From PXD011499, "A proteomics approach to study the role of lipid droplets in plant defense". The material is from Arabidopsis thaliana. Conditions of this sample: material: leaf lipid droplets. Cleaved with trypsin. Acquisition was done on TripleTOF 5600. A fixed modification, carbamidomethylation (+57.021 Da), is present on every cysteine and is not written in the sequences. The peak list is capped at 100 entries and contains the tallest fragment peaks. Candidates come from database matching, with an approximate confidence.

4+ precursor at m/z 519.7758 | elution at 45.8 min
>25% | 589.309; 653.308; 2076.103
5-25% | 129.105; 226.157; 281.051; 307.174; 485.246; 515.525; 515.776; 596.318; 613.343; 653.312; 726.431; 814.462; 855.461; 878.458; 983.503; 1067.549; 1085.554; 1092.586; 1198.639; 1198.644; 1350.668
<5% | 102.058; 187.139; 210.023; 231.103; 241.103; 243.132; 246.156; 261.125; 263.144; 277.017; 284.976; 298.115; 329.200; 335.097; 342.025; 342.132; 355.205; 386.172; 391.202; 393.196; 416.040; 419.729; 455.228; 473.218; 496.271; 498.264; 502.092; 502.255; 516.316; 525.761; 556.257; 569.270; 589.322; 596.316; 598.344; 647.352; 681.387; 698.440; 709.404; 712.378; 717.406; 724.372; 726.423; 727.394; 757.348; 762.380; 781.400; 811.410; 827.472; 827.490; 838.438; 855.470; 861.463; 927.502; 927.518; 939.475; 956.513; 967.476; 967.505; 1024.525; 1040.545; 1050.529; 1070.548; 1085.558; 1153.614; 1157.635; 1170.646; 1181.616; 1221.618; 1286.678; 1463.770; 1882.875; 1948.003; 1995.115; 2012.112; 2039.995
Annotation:
* 246.156 = y2 +AR
* 393.196 = y3 +M(ox)
* 556.257 = y4 +Y
* 653.308 = y5 +P
* 781.400 = y6 +K
* 391.202 = y6++
* 878.458 = y7 +P
* 496.271 = y8++ +L
* 1092.586 = y9 +T
* 1221.618 = y10 +E
* 1350.668 = y11 +E
* 1463.770 = y12 +L
* 1948.003 = y16
* 613.343 = b5
* 307.174 = b5++
* 726.423 = b6 +L
* 855.470 = b7 +E
* 1085.558 = b9 +ET
* 1198.644 = b10 +L
* 589.309 = y5-CH4SO
* 717.406 = y6-CH4SO
* 814.462 = y7-CH4SO
* 1157.635 = y10-CH4SO
* 1286.678 = y11-CH4SO
* 596.316 = b5-NH3
* 709.404 = b6-NH3
* 355.205 = b6-NH3++
* 838.438 = b7-NH3
* 419.729 = b7-NH3++
* 967.476 = b8-NH3
* 1067.549 = b9-H2O
* 1181.616 = b10-NH3
* 827.472 = a7
* 1170.646 = a10
* 515.525 = precursor-NH3++++
* 2076.103 = precursor
* 485.246 = internal VRND
* 515.776 = precursor-NH3++++ 13C
Possible sequences:
1. KVRNDLEETLPKPYM(ox)AR: 0.99
Mods: oxidation on M15 | Formula: C90H150N26O28S | Error: -4.5 ppm | Explained intensity: 67% | Backbone bonds with an ion: 12 of 16 | Species: Arabidopsis thaliana | Order not shown by the fragments: V2-D5, A16-R17